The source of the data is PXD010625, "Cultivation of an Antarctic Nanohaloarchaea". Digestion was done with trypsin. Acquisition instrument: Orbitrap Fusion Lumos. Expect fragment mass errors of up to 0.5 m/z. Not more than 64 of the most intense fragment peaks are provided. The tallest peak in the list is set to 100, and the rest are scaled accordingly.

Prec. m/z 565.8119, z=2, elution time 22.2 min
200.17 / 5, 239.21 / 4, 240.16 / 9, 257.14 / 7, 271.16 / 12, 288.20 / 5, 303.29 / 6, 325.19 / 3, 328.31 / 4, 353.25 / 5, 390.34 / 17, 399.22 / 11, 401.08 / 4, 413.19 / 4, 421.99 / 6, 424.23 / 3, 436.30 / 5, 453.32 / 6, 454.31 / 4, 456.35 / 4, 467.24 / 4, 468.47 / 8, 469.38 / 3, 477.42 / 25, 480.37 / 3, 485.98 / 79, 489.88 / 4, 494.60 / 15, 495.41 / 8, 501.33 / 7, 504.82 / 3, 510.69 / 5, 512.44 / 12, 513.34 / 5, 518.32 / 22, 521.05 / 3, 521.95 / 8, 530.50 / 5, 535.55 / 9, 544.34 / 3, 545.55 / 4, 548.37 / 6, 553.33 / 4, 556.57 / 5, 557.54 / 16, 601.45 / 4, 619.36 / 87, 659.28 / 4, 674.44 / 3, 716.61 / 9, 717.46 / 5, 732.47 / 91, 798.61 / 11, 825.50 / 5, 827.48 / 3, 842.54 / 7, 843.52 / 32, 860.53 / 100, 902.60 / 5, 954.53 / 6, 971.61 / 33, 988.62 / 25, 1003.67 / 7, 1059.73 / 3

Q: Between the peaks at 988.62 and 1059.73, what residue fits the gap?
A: The gap amounts to 71.11; the matching residue is alanine (A) at residue mass 71.04.

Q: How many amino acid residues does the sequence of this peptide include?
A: Residue count: 11.

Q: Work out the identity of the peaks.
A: 303.29 (y3 +GVK); 390.34 (y4 +S); 518.32 (y5 +Q); 619.36 (y6 +T); 732.47 (y7 +L); 860.53 (y8 +Q); 988.62 (y9 +Q); 1059.73 (y10 +A); 271.16 (b3 +AAQ); 399.22 (b4 +Q); 512.44 (b5 +L); 501.33 (y5-NH3); 601.45 (y6-H2O); 842.54 (y8-H2O); 843.52 (y8-NH3); 485.98 (y9-H2O++); 513.34 (b5 isotope)

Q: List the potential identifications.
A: AAQQLTQSGVK
Match probability: 0.99